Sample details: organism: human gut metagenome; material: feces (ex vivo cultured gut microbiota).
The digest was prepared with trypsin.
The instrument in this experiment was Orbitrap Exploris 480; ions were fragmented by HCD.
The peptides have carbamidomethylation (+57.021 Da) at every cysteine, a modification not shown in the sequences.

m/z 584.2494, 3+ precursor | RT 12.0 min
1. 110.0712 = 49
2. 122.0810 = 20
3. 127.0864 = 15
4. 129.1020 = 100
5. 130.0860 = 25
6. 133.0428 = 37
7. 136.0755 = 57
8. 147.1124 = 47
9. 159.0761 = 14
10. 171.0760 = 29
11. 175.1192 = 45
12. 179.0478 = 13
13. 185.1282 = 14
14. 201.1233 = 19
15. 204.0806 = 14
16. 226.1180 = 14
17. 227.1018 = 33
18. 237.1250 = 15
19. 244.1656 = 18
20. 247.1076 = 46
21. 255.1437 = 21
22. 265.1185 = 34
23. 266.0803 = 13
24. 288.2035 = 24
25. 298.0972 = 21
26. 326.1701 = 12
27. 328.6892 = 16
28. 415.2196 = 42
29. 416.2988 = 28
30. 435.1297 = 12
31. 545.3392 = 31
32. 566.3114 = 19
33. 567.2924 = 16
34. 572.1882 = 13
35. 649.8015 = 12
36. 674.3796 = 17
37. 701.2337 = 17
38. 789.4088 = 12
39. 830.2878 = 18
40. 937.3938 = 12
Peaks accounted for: none made
Best match: unassigned